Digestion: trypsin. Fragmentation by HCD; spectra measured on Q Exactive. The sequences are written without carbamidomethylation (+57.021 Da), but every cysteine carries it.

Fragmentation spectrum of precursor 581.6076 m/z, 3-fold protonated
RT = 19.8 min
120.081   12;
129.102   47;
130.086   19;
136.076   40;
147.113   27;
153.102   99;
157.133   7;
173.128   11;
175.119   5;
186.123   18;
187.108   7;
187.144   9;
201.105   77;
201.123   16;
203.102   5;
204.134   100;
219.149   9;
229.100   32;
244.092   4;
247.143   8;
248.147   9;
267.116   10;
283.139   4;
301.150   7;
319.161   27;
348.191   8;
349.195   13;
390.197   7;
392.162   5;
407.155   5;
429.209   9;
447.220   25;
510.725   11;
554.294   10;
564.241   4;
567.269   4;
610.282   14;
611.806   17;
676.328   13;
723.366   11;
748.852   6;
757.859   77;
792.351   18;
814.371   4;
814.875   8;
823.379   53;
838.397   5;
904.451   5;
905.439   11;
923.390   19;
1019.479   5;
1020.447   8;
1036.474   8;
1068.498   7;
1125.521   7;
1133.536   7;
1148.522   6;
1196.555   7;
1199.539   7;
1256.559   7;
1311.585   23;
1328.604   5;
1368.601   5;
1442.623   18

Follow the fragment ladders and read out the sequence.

The uncharged mass of the precursor at m/z 581.6076 (3+) is 1741.801 Da.

Reading the y ions from the C-terminus, with water plus a proton (19.018) as the start:
y1 147.113: +128.095 = K
y2 204.134: +57.021 = G
y3 319.161: +115.027 = D
y4 390.197: +71.036 = A
y5 447.220: +57.023 = G
y6 610.282: +163.062 = Y
y7 723.366: +113.084 = L/I
y8 838.397: +115.031 = D
Gap between the last y ion and the whole peptide (MH+): 904.41 = unidentified residues

The b ions, taken from the N-terminus, build up from a proton (1.007):
b2 229.100: +228.093 = a gap (could be D + L/I, or E + V, or M + P, or N + N, in either order)
b3 392.162: +163.062 = Y
b ion 1020.447: +628.285 = unidentified residues
b ion 1133.536: +113.089 = L/I

Given the precursor mass, the b ion at 392.162 and the y ion at 838.397 break bonds that are 513.26 apart: unidentified residues

From these steps alone: {228.093}Y{513.26}DLYGADGK. Read L as L or I.

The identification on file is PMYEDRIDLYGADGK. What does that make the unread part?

The gap of 228.093 is PM, calculated 228.093.
The gap of 513.26 is EDRI, calculated 513.255.
Calculated mass 1741.798 Da; observed 1741.801 Da.

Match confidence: 99%
Ions assigned: 129.102 [y1-H2O+], 130.086 [y1-NH3+], 136.076 [imm Y], 147.113 [y1+], 186.123 [y2-H2O+], 187.108 [y2-NH3+], 201.105 [a2+], 204.134 [y2+], 229.100 [b2+], 244.092 [internal GAD], 301.150 [y3-H2O+], 319.161 [y3+], 390.197 [y4+], 392.162 [b3+], 407.155 [internal YGAD], 429.209 [y5-H2O+], 447.220 [y5+], 510.725 [b8++], 554.294 [y10++], 564.241 [internal YEDR], 567.269 [b9++], 610.282 [y6+], 611.806 [y11++], 676.328 [y12++], 723.366 [y7+], 748.852 [y13-H2O++], 757.859 [y13++], 814.371 [y14-H2O++], 814.875 [y14-H2O++ iso1], 823.379 [y14++], 838.397 [y8+], 1020.447 [b8+], 1133.536 [b9+]